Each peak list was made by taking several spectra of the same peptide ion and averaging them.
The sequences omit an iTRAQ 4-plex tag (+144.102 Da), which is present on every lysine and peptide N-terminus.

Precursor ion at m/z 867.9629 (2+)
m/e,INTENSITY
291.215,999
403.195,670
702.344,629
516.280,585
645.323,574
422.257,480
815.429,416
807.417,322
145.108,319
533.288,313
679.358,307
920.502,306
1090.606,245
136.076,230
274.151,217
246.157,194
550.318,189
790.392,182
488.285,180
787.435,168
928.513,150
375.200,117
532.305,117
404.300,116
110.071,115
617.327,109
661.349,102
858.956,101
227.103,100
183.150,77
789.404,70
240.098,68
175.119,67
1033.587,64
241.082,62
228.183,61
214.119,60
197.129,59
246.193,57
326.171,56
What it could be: {"EELEGLIQEQMK": "99%"}
Modifications: only the fixed ones | Formula: C69[13C]6H127N17[15N]2O25S | Theoretical neutral mass: 1733.9113 Da | Matched intensity: 88% | Stretches of unproven order: none
Identified fragments: 145.108 (intact tag) | 246.157 (a1) | 274.151 (b1) | 291.215 (y1) | 375.200 (a2) | 403.195 (b2) | 422.257 (y2) | 488.285 (a3) | 516.280 (b3) | 532.305 (y3-H2O) | 533.288 (y3-NH3) | 550.318 (y3) | 617.327 (a4) | 645.323 (b4) | 661.349 (y4-H2O) | 679.358 (y4) | 702.344 (b5) | 787.435 (a6) | 789.404 (y5-H2O) | 790.392 (y5-NH3) | 807.417 (y5) | 815.429 (b6) | 858.956 (parent-H2O++) | 920.502 (y6) | 928.513 (b7) | 1033.587 (y7) | 1090.606 (y8)

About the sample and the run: Origin (species): Plasmodium falciparum. Fragmentation method: HCD.